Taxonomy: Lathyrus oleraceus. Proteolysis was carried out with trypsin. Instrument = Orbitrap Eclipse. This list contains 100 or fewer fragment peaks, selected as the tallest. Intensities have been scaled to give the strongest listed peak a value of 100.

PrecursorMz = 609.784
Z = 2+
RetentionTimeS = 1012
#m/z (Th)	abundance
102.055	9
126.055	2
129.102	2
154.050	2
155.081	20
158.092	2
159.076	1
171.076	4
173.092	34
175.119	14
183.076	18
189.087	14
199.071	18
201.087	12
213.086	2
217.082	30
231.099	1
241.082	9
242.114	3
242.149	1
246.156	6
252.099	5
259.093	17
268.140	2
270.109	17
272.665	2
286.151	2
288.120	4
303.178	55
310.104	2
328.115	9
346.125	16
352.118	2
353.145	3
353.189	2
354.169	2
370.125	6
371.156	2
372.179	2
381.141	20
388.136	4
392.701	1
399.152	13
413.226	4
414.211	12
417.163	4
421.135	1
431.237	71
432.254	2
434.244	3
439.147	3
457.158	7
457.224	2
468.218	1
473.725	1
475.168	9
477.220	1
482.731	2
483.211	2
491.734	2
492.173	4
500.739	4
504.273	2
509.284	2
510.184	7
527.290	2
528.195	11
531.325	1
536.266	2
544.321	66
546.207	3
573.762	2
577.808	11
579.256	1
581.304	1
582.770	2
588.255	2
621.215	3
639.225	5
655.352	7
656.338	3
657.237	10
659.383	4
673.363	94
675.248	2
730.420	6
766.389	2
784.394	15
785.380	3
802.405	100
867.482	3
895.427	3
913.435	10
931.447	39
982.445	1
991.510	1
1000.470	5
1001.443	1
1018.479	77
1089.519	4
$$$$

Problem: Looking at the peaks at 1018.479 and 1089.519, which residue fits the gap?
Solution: gap=71.040; residue=alanine (A); residue mass=71.037

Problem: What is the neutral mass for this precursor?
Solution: Taking the proton mass 1.00728 off the m/z and then multiplying by 2 gives 1217.553 Da.

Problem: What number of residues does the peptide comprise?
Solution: Length: 11 residues.

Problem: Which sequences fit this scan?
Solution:
1. EASEEEIQGAR, almost certain

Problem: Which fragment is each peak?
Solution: 175.119 (y1), 246.156 (y2), 303.178 (y3), 431.237 (y4), 544.321 (y5), 272.665 (y5^2), 673.363 (y6), 802.405 (y7), 931.447 (y8), 1018.479 (y9), 1089.519 (y10), 201.087 (b2), 288.120 (b3), 417.163 (b4), 546.207 (b5), 675.248 (b6), 158.092 (y1-NH3), 286.151 (y3-NH3), 413.226 (y4-H2O), 414.211 (y4-NH3), 527.290 (y5-NH3), 655.352 (y6-H2O), 656.338 (y6-NH3), 784.394 (y7-H2O), 785.380 (y7-NH3), 392.701 (y7-H2O^2), 913.435 (y8-H2O), 457.224 (y8-H2O^2), 1000.470 (y9-H2O), 500.739 (y9-H2O^2), 183.076 (b2-H2O), 270.109 (b3-H2O), 399.152 (b4-H2O), 528.195 (b5-H2O), 657.237 (b6-H2O), 102.055 (a1), 173.092 (a2), 159.076 (internal AS), 189.087 (internal SE-CO), 199.071 (internal SE-H2O), 217.082 (internal SE), 231.099 (internal EE-CO), 241.082 (internal EE-H2O), 242.149 (internal IQ), 259.093 (internal EE), 328.115 (internal SEE-H2O), 346.125 (internal SEE), 354.169 (internal EEI-H2O), 370.125 (internal EEE-H2O), 372.179 (internal EEI), 388.136 (internal EEE), 475.168 (internal SEEE)

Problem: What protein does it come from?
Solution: Protein CHAPERONE-LIKE PROTEIN OF POR1, chloroplastic (KIW84_042961, A0A9D4XCA9, Pisum sativum), residues 102 to 112.

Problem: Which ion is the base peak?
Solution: m/z 802.405 is y7: the last 7 residues (EEIQGAR), charge 1+.

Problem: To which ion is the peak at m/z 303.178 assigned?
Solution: m/z 303.178, ion y3, the last 3 residues (GAR), charge 1+.

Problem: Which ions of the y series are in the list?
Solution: y1, y2, y3, y4, y5, y6, y7, y8, y9 and y10.